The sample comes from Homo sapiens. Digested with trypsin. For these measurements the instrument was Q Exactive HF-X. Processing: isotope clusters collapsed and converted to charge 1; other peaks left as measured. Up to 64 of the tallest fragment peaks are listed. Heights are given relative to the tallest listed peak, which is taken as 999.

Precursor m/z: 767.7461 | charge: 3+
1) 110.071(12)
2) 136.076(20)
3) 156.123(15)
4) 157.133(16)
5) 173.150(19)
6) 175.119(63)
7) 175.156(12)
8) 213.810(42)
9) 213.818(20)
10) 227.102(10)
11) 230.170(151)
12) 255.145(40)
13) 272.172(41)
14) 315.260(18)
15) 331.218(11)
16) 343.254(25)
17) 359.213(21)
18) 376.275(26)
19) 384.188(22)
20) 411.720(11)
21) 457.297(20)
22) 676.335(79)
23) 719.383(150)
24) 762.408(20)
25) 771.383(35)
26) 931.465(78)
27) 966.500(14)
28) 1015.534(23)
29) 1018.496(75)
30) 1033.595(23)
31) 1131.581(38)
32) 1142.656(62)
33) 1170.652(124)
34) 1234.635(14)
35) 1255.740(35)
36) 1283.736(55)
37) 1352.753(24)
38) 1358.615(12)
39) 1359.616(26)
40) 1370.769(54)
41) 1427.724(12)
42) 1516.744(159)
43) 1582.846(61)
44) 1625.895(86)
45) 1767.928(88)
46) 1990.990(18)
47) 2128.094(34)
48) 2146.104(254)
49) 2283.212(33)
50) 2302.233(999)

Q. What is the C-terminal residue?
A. R, arginine.

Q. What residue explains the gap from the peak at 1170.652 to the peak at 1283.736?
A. A difference of 113.084 is observed; it matches leucine or isoleucine (L/I), residue mass 113.084.

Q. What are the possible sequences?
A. (tmt)-ETTDK(tmt)HLSPDGQYVPR
Assignment confidence: almost certain

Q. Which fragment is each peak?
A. 110.071 [imm H]; 136.076 [imm Y]; 175.119 [y1]; 230.170 [whole tag]; 255.145 [y2-NH3]; 272.172 [y2]; 331.218 [a1]; 359.213 [b1]; 676.335 [b4]; 719.383 [y6]; 931.465 [y8]; 1015.534 [b14++]; 1018.496 [y9]; 1033.595 [b5]; 1131.581 [y10]; 1142.656 [a6]; 1170.652 [b6]; 1255.740 [a7]; 1283.736 [b7]; 1352.753 [b8-H2O]; 1370.769 [b8]; 1582.846 [b10]; 1625.895 [y12]; 1767.928 [b12]

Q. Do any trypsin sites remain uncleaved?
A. 1 missed: after K5.

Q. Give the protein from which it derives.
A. Anterior gradient protein 2 homolog (AGR2, O95994), residues 112 to 127.

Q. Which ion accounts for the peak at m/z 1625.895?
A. The signal at m/z 1625.895 corresponds to y12, namely the last 12 residues (KHLSPDGQYVPR), charge 1+.

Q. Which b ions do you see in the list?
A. b1, b4, b5, b6, b7, b8, b10, b12 and b14.